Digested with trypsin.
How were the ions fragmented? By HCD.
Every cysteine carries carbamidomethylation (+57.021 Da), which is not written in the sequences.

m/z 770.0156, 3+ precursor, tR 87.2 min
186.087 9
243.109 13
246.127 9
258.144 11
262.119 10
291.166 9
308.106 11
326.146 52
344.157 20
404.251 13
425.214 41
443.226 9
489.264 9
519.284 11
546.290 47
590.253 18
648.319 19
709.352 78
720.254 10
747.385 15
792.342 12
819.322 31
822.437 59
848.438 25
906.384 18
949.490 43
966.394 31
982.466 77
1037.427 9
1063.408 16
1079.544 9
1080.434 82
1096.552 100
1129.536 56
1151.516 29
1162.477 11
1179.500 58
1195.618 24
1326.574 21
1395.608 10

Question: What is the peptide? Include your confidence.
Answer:
1. [Carbamyl]-MNCDRVFNVFCLYGNVEK	near certain, 99%

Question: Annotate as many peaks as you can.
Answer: 1080.434: b8 | 709.352: y6 | 982.466: y8 | 822.437: y7 | 1179.500: b9 | 1129.536: y9 | 546.290: y5 | 819.322: b6 | 966.394: b7 | 1151.516: a9 | 1326.574: b10 | 590.253: b9++ | 1063.408: b8-NH3 | 258.144: y2-H2O | 308.106: FC internal | 1162.477: b9-NH3 | 262.119: FN internal | 720.254: b5 | 489.264: y4